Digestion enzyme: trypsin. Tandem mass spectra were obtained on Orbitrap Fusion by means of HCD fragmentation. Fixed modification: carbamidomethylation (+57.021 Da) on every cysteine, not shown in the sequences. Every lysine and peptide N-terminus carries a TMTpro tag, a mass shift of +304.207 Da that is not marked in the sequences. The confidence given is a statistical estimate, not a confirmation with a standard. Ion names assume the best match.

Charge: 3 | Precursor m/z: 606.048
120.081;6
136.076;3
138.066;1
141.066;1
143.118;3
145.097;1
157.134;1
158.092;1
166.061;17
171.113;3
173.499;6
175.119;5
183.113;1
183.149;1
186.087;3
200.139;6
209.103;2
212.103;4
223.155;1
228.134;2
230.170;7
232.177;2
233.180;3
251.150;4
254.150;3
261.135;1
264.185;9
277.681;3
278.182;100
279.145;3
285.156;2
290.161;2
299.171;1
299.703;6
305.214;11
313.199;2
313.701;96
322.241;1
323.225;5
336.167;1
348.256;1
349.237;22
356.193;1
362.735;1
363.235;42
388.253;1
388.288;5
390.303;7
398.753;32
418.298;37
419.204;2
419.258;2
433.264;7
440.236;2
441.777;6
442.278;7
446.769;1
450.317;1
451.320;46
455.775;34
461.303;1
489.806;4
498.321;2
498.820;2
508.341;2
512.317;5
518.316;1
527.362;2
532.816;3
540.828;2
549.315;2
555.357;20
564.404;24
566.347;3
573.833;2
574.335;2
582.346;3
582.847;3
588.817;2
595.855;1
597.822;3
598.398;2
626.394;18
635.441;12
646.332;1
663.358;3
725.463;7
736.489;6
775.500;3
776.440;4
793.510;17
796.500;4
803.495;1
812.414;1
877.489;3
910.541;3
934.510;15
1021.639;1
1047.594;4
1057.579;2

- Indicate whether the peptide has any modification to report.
  None to report.

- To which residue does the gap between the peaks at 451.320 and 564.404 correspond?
  Gap: 113.084 | Match: leucine or isoleucine (L/I) | Residue mass: 113.084

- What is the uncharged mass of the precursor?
  The expression (m/z − 1.00728) × 3 evaluates to 1815.122 Da.

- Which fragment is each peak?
  y1: 451.32
y2: 564.40
y3: 635.44
y4: 736.49
y5: 793.51
b1: 418.30
b2: 555.36
b2^2: 278.18
b3: 626.39
b3^2: 313.70
b4: 725.46
b4^2: 363.24
b5: 796.50
b5^2: 398.75
b6: 910.54
b6^2: 455.78
b7^2: 512.32
b8^2: 540.83
y5-18: 775.50
y5-18^2: 388.25
b6-18^2: 446.77
b9-18^2: 582.35
a1: 390.30
a2: 527.36
a3: 598.40
int AV-28: 143.12
int AN-28: 158.09
int AV: 171.11
int AN: 186.09
int NI-28: 200.14
int HA: 209.10
int NI: 228.13
int VAN: 285.16
int ANI: 299.17
int AVAN: 356.19
cleaved tag: 305.21
b9-18^2 13C: 582.85

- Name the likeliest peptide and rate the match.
  IHAVANIGTALK (99%)